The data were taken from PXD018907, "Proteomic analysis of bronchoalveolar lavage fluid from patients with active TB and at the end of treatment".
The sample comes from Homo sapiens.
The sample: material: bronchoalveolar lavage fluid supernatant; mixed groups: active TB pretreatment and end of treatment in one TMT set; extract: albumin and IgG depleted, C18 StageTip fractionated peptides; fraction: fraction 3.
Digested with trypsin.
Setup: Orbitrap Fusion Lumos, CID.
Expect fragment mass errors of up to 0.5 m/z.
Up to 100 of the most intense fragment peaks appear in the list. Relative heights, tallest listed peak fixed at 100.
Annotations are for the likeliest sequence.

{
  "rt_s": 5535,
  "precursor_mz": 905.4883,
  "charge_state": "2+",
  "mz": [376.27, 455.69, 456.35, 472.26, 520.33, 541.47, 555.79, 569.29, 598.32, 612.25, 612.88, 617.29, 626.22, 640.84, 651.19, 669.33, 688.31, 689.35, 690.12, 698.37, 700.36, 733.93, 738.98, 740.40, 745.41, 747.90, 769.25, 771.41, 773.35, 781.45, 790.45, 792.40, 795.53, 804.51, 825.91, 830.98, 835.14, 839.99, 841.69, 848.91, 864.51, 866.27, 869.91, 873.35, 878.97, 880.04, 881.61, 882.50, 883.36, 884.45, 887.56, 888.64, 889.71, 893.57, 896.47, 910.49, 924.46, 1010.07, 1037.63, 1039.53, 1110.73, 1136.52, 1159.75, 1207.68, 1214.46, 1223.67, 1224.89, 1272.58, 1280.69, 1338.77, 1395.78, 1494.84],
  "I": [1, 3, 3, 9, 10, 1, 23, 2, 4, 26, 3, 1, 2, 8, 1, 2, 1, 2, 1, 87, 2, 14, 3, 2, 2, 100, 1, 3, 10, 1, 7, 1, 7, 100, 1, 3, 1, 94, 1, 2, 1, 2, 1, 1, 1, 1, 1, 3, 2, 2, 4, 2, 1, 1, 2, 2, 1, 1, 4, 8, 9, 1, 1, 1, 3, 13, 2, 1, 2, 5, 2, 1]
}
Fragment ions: 472.26 -> b3 | 520.33 -> b8^2+ | 555.79 -> b9^2+ | 598.32 -> a5 | 612.25 -> b10^2+ or y12-H2O^2+ | 640.84 -> b11^2+ | 698.37 -> b12^2+ | 745.41 -> a6 | 747.90 -> b13^2+ | 771.41 -> y8 | 773.35 -> b6 | 804.51 -> b14^2+ | 839.99 -> b15^2+ | 896.47 -> prec-H2O^2+ | 910.49 -> b7 | 1037.63 -> y10 | 1039.53 -> b8 | 1110.73 -> b9 | 1223.67 -> b10 | 1338.77 -> y13
Top candidate: [TMT6plex]-GANPGFHEAIGDVLAL [99%]
Mass error: -0.2 ppm
Share of listed intensity explained: 82%
Bonds covered: 11 of 15
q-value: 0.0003
Taxon: Homo sapiens
Specificity: one end was not made by the enzyme